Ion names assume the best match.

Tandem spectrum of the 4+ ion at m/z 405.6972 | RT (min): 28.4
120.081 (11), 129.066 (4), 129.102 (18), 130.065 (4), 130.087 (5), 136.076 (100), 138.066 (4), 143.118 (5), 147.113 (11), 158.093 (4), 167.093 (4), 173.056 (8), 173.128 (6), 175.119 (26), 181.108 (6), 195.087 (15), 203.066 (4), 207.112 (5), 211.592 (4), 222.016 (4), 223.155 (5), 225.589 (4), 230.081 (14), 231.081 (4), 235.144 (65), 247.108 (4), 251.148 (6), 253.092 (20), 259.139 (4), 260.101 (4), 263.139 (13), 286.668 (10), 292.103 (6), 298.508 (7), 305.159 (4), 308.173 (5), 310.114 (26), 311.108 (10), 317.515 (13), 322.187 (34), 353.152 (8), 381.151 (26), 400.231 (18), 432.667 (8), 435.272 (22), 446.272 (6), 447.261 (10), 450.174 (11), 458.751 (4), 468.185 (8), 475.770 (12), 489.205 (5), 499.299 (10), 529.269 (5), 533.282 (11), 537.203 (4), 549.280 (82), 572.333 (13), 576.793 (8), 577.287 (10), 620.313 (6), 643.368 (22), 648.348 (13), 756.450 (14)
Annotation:
immonium F: 120.081
GA internal: 129.066
y1-NH3: 158.093
GH-CO internal: 167.093
DG internal: 173.056
y1: 175.119
GH internal: 195.087
SD internal: 203.066
HL-CO internal: 223.155
b5-H2O²⁺: 225.589
HL internal: 251.148
b2: 253.092
y4²⁺: 286.668
b3-H2O: 292.103
y7³⁺: 298.508
y2-NH3: 305.159
GHL internal: 308.173
b3: 310.114
y8³⁺: 317.515
y2: 322.187
b4: 381.151
b9²⁺: 432.667
y3: 435.272
y7²⁺: 447.261
b5-H2O: 450.174
b5: 468.185
y8²⁺: 475.770
b10²⁺: 489.205
y9²⁺: 533.282
b6-H2O: 537.203
y4: 572.333
y10²⁺: 576.793
y11²⁺: 620.313
y5: 643.368
y6: 756.450
Top hit: HDGASSDGHLAHIFR - very high
Modifications: none
Calculated monoisotopic mass: 1618.7601 Da
Explained intensity: 47%
Backbone bonds with an ion: 13 of 14
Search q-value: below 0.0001
Source protein: Nuclear prelamin A recognition factor (NARF, Q9UHQ1)
Location: 290-304
Protein's organism: Homo sapiens

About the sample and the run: The sample is from Homo sapiens. Recorded for this sample: strain: HEK293; material: cell lysate; extract: GFP-Trap affinity pull-down. Proteins were cut into peptides with trypsin. The spectra come from Q Exactive HF-X, and fragmentation was by HCD.